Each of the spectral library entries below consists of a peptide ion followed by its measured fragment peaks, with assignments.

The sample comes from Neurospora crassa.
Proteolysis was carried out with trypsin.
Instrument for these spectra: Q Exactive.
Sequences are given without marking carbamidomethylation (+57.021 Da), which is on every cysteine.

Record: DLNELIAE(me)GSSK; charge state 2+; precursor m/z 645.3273
[101.072,7.6]
[110.072,15.7]
[116.071,6.2]
[120.081,47.4]
[129.103,33.3] = y1-H2O
[130.087,11.1] = y1-NH3
[131.082,14.6]
[147.113,21.0] = y1
[159.077,40.4]
[171.149,11.2]
[172.109,5.7]
[183.113,7.9]
[197.104,16.3]
[199.145,7.3]
[201.124,100.0] = a2
[211.109,7.7] = b2-H2O
[213.123,19.7]
[214.129,9.3]
[216.099,14.4]
[217.134,9.8]
[226.083,17.1]
[226.155,11.2]
[228.134,23.2]
[229.119,25.7] = b2
[234.145,17.4] = y2
[244.094,33.1]
[244.166,51.0]
[258.145,57.9]
[269.187,8.2]
[319.176,6.4]
[321.179,12.8] = y3
[339.168,9.0] = internal-LNE-H2O
[340.152,10.6]
[343.161,16.1] = b3
[357.178,20.7] = internal-LNE
[357.215,7.4]
[360.189,6.9] = y4-H2O
[378.199,31.4] = y4
[391.234,7.9]
[416.230,46.3]
[433.256,24.1]
[455.179,5.8] = b4-NH3
[472.203,14.6] = b4
[503.249,9.6] = y5-H2O
[504.300,10.8]
[521.256,27.1] = y5
[540.270,9.6]
[575.332,68.6]
[587.334,11.1]
[592.295,58.3] = y6
[690.357,37.4]
[705.379,41.3] = y7
[803.442,27.5]
[818.465,25.3] = y8
[870.511,8.3]
[880.500,10.5]
[898.511,8.5]
[914.479,11.2]
[931.503,25.2]
[1017.586,27.7]
[1030.563,13.3]
[1031.573,16.3]
[1045.568,6.9]
[1061.534,6.6]
Conf.: 0.90

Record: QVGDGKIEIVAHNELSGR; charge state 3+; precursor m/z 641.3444
[101.072,7.8] = a1
[102.056,8.8] = imm(E)
[104.054,9.7]
[110.072,100.0] = imm(H)
[120.082,21.8]
[127.050,13.0]
[129.103,97.5]
[130.087,10.7]
[136.076,38.8]
[147.113,18.5]
[155.118,12.7]
[158.092,7.5] = y1-NH3
[173.129,9.3]
[175.119,27.9] = y1
[182.129,33.9]
[183.113,61.1]
[186.088,8.2]
[186.124,29.1] = internal-GK
[200.140,48.5] = a2
[203.121,14.5]
[209.104,15.2] = internal-AH
[210.125,8.6] = b2-H2O
[211.108,12.3] = b2-NH3
[215.139,15.6] = internal-IE-CO
[218.150,10.0]
[228.135,18.5] = b2
[242.151,8.3]
[243.135,17.5] = internal-IE
[256.093,11.7]
[283.140,7.9]
[319.173,11.7] = y3
[340.162,16.1]
[382.171,9.3] = b4-H2O
[406.704,39.0] = y7^2
[432.256,21.9] = y4
[439.254,15.4]
[442.225,16.0] = y8^2
[453.246,8.7]
[471.257,8.9]
[561.304,18.8] = y5
[567.286,9.6] = b6-H2O
[600.300,9.4]
[614.318,28.8]
[635.667,9.7] = p-NH3^3
[658.315,9.5] = y6-NH3
[662.358,8.0]
[669.358,9.8] = y12^2
[675.343,68.1] = y6
[681.355,9.0] = b13^2
[713.377,9.1]
[730.374,11.3]
[740.444,23.4]
[777.398,8.1]
[810.394,13.8] = b8-NH3
[812.401,51.6] = y7
[877.495,13.8]
[883.441,54.5] = y8
[893.457,9.4]
[894.476,9.4]
[923.467,8.4]
[948.528,7.9]
[982.509,33.9] = y9
[1095.588,17.3] = y10
[1224.632,22.3] = y11
Conf.: 0.99

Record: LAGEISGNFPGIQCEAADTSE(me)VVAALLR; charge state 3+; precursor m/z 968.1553
[101.071,23.2] = imm(Q)
[104.053,22.0]
[110.072,23.8]
[116.071,11.5]
[120.081,44.1] = imm(F)
[127.087,10.5] = internal-PG-CO
[129.103,41.2]
[133.044,22.8] = imm(C(cam))
[136.076,57.7]
[143.118,12.7] = internal-GI-CO
[147.114,11.5]
[155.082,25.3] = internal-PG
[159.092,11.5]
[169.134,20.8]
[171.113,22.2] = internal-GI
[171.149,22.6] = internal-VV-CO
[173.092,10.7]
[173.129,12.1]
[175.120,70.7] = y1
[183.150,27.2]
[184.074,100.0]
[185.129,24.2] = b2
[187.072,11.0] = internal-GE
[197.129,26.6]
[199.145,11.3] = internal-VV
[211.144,32.1]
[215.139,11.7] = internal-EI-CO
[242.150,30.4] = b3
[243.134,19.9] = internal-EI
[245.129,22.2] = internal-FP
[258.109,26.1] = internal-AGE
[268.166,25.0] = internal-PGI
[272.069,12.5] = internal-CE-H2O
[276.065,11.3]
[283.142,21.5]
[288.204,71.3] = y2
[290.082,27.5] = internal-CE
[300.156,21.5] = internal-GEI
[312.157,20.0]
[325.187,10.9]
[361.117,33.4] = internal-CEA
[371.194,36.7] = b4
[372.190,10.7] = internal-ISGN
[396.226,43.2] = internal-PGIQ
[401.288,30.2] = y3
[472.325,37.2] = y4
[543.360,51.7] = y5
[642.434,87.9] = y6
[643.429,22.2]
[685.301,10.7] = internal-PGIQCE
[696.435,26.8]
[741.507,62.3] = y7
[756.335,22.3]
[872.411,26.3] = b9-NH3
[884.556,38.2] = y8
[887.489,26.4]
[889.450,40.4] = b9
[971.595,70.0] = y9
[1072.648,48.3] = y10
[1073.627,25.0]
[1187.670,66.1] = y11
[1188.651,25.0]
[1258.700,49.7] = y12
[1329.717,30.7] = y13
Conf.: 0.90

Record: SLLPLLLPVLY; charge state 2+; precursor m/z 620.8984
[102.056,4.6]
[104.108,34.7]
[110.072,8.5]
[120.081,41.0]
[123.044,4.5]
[129.103,25.2]
[136.076,63.1] = imm(Y)
[143.118,4.2]
[151.111,3.5]
[159.092,5.8]
[165.055,44.0]
[169.134,43.9]
[171.114,3.9]
[173.129,71.7] = a2
[175.120,15.6]
[182.082,62.8] = y1
[183.149,36.4]
[184.074,74.7]
[185.166,7.9]
[197.129,43.8]
[199.180,3.9]
[201.124,73.7] = b2
[211.145,82.6]
[213.161,7.2]
[226.118,3.9]
[227.176,4.8]
[269.187,8.3]
[280.165,5.8]
[283.121,3.7]
[295.166,38.2] = y2
[296.196,13.0] = b3-H2O
[298.177,8.1]
[310.213,48.0] = internal-LPV
[314.207,13.8] = b3
[324.229,100.0] = internal-LLP
[393.251,19.7] = b4-H2O
[395.303,5.7]
[409.318,20.5]
[411.258,17.3] = b4
[423.297,8.7] = internal-LLPV
[437.314,38.7] = internal-LLPL
[474.567,3.6]
[491.285,14.8] = y4
[496.351,5.4] = a5
[506.333,7.6] = b5-H2O
[524.344,18.3] = b5
[534.368,5.1] = internal-PLLLP
[550.399,7.1]
[633.433,17.9] = internal-PLLLPV
[637.425,19.4] = b6
[732.508,4.6] = b7-H2O
[750.515,4.4] = b7
[1150.169,4.4]
Conf.: 0.99

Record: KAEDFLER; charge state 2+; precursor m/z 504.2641
[101.108,5.7] = a1
[102.056,5.0] = imm(E)
[104.053,5.7]
[110.072,15.4]
[112.087,4.6] = imm(R-NH3)
[115.087,5.9]
[116.071,5.8]
[120.081,12.6] = imm(F)
[127.087,2.1]
[129.066,2.1]
[129.103,100.0]
[130.087,10.1]
[136.076,18.5]
[147.113,15.2]
[155.118,11.5]
[158.093,9.8] = y1-NH3
[159.092,4.6]
[169.134,3.9]
[171.114,2.0]
[173.129,2.0]
[175.119,49.5] = y1
[183.113,8.7] = b2-NH3
[197.129,7.5]
[199.180,3.2]
[200.139,4.9] = b2
[201.124,4.0]
[207.113,5.2]
[215.140,14.5]
[217.134,4.7]
[226.119,3.3]
[233.166,3.5]
[243.135,4.6]
[244.166,8.2]
[248.160,6.8]
[258.146,4.0]
[262.151,3.6]
[269.125,2.2]
[287.135,3.9] = y2-NH3
[302.220,2.0]
[312.154,2.2] = b3-NH3
[316.114,4.0] = internal-AED
[373.209,9.8]
[392.147,4.7] = internal-EDF
[399.241,4.9] = y3-H2O
[417.244,3.8] = y3
[422.207,6.4]
[430.232,6.2]
[521.250,4.3]
[532.219,4.9]
[537.232,3.6]
[564.316,30.2] = y4
[651.276,8.4]
[668.313,5.5]
[679.345,14.9] = y5
[684.354,4.7]
[703.376,2.2]
[713.357,4.3]
[731.372,4.6]
[765.371,19.2]
[790.368,4.9] = y6-H2O
[808.385,27.1] = y6
[879.423,43.6] = y7
[881.414,4.2]
[889.401,2.0]
Conf.: 0.99